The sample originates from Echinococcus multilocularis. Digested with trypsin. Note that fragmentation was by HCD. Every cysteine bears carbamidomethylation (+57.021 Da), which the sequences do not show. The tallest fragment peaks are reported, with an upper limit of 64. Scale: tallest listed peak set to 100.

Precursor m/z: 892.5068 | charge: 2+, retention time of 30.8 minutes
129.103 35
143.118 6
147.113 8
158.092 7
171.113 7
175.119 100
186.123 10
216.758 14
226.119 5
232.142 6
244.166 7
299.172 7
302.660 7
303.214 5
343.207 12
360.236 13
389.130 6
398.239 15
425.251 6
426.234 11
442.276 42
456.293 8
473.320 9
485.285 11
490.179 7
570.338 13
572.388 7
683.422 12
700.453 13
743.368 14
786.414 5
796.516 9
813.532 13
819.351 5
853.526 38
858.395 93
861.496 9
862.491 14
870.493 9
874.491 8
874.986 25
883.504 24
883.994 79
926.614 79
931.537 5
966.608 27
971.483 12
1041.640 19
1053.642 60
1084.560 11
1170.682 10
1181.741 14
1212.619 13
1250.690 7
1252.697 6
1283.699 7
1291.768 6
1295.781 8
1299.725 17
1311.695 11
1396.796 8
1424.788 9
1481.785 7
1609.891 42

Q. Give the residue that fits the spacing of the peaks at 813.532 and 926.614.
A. The peaks are 113.082 apart, matching leucine or isoleucine (L/I) with residue mass 113.084.

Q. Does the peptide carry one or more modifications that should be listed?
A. None to report.

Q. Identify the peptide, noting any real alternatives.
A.
1. GLGTREEDIIQVIGKR: high, 99%

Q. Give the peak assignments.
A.
143.118  a2
158.092  y1-NH3
171.113  b2
175.119  y1
186.123  internal GK
303.214  y2
343.207  y3-NH3
360.236  y3
398.239  internal QVIG
456.293  y4-NH3
473.320  y4
485.285  b5
572.388  y5
683.422  y6-NH3
700.453  y6
743.368  b7
813.532  y7
858.395  b8
883.504  parent-H2O++
883.994  parent-NH3++
926.614  y8
971.483  b9
1041.640  y9
1084.560  b10
1170.682  y10
1212.619  b11
1283.699  a12
1299.725  y11
1311.695  b12
1424.788  b13
1481.785  b14
1609.891  b15